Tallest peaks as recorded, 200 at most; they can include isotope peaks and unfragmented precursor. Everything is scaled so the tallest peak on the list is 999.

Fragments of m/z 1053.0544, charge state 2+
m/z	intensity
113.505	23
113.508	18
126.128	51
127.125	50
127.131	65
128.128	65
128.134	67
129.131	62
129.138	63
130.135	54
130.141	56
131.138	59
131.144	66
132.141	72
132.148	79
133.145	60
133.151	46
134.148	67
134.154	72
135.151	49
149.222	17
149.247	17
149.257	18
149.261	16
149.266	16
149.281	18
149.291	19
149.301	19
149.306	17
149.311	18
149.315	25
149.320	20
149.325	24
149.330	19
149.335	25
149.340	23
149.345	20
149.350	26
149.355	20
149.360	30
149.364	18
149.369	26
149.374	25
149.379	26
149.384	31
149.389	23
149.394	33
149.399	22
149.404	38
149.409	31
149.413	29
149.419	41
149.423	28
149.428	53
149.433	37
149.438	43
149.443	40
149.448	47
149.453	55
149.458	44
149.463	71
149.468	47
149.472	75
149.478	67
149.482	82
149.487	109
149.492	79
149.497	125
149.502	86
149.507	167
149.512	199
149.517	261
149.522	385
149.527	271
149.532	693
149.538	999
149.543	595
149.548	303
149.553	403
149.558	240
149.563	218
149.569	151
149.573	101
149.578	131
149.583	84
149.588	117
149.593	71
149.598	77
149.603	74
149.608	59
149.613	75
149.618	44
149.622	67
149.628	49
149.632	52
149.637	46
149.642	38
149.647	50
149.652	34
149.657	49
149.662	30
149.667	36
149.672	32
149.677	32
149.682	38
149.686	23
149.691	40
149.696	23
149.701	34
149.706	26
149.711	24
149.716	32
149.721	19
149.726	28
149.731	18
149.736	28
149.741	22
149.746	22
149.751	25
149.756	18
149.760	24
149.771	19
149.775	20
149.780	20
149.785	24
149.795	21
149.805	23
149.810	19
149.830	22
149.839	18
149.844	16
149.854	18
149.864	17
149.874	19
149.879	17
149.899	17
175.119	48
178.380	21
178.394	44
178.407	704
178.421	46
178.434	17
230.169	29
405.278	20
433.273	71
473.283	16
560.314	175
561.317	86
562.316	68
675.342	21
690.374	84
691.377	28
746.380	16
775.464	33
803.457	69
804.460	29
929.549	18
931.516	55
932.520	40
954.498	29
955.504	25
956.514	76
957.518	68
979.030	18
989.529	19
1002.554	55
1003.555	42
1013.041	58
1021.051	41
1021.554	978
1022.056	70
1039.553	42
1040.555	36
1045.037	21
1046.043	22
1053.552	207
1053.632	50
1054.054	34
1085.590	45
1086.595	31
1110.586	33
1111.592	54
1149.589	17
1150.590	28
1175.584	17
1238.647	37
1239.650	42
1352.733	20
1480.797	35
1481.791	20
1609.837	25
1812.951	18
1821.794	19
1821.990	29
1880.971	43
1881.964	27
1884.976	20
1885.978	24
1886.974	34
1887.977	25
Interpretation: [+304.2071]-QEQIQAM[+15.9949]PLADSQAVR
Est. probability: 0.90
Runners-up: none close
Formula: C82[13C]7H150N24[15N]2O30S; Calculated mass: 2104.0907 Da; Mass error: +1.7 ppm; Matched intensity: 17%; Bonds covered: 11 of 15; Species: Homo sapiens; Observed mass: 2104.094 Da; Residues whose order the peaks leave open: E2-Q3, P8-L9, Q13-V15
Annotation: 126.128 = reporter ion | 127.125 = reporter ion | 127.131 = reporter ion | 128.128 = reporter ion | 128.134 = reporter ion | 129.131 = reporter ion | 129.138 = reporter ion | 130.135 = reporter ion | 130.141 = reporter ion | 131.138 = reporter ion | 131.144 = reporter ion | 132.141 = reporter ion | 132.148 = reporter ion | 133.145 = reporter ion | 133.151 = reporter ion | 134.148 = reporter ion | 134.154 = reporter ion | 135.151 = reporter ion | 175.119 = y1 | 405.278 = a1 | 433.273 = b1 | 473.283 = y4 | 560.314 = y5 | 561.317 = y5 isotope | 675.342 = y6 | 690.374 = b3 | 691.377 = b3 isotope | 746.380 = y7 | 775.464 = a4 | 803.457 = b4 | 804.460 = b4 isotope | 931.516 = b5 | 932.520 = b5 isotope | 956.514 = y9 | 957.518 = y9 isotope | 1002.554 = b6 | 1003.555 = b6 isotope | 1021.051 = precursor-CH4SO++ | 1039.553 = y10-CH4SO | 1040.555 = y10-CH4SO isotope | 1085.590 = b7-CH4SO | 1086.595 = b7-CH4SO isotope | 1110.586 = y11-CH4SO | 1149.589 = b7 | 1238.647 = y12-CH4SO | 1239.650 = y12-CH4SO isotope | 1481.791 = b11-CH4SO

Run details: The sample was sourced from Homo sapiens. Protein digestion was performed with trypsin. The peptide ions were fragmented by HCD; the mass spectrometer was Orbitrap Fusion Lumos.